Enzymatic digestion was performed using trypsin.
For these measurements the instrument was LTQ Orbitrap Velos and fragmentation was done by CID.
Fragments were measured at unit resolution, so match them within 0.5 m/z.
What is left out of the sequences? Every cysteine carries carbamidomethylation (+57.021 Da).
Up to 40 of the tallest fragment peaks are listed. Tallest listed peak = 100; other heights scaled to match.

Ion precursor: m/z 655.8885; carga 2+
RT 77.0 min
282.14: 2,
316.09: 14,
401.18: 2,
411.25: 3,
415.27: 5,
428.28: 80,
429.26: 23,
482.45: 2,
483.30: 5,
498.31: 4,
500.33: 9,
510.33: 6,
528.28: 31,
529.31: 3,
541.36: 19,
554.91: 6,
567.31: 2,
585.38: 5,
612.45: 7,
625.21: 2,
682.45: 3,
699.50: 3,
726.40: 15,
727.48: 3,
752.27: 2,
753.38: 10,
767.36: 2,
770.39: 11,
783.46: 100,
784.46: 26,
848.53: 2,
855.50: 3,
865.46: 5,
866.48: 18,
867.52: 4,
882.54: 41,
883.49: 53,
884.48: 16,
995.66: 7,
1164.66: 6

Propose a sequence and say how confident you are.
SDILVGNALPLAK (0.99)

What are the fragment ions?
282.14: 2 [?],
316.09: 14 [b3],
401.18: 2 [a4],
411.25: 3 [?],
415.27: 5 [?],
428.28: 80 [y4],
429.26: 23 [b4],
482.45: 2 [?],
483.30: 5 [?],
498.31: 4 [y10 2+],
500.33: 9 [a5],
510.33: 6 [b5-H2O],
528.28: 31 [b5],
529.31: 3 [b5 M+1],
541.36: 19 [y5],
554.91: 6 [y11 2+],
567.31: 2 [b6-H2O],
585.38: 5 [b6],
612.45: 7 [y6],
625.21: 2 [?],
682.45: 3 [b7-NH3],
699.50: 3 [b7],
726.40: 15 [y7],
727.48: 3 [y7 M+1],
752.27: 2 [?],
753.38: 10 [b8-NH3],
767.36: 2 [?],
770.39: 11 [b8],
783.46: 100 [y8],
784.46: 26 [y8 M+1],
848.53: 2 [?],
855.50: 3 [a9],
865.46: 5 [?],
866.48: 18 [b9-NH3],
867.52: 4 [b9-NH3 M+1],
882.54: 41 [y9],
883.49: 53 [b9],
884.48: 16 [b9 M+1],
995.66: 7 [y10],
1164.66: 6 [b12]

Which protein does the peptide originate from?
Large ribosomal subunit protein uL2 (rplB, Q601L2, Mesomycoplasma hyopneumoniae), residues 123 to 135.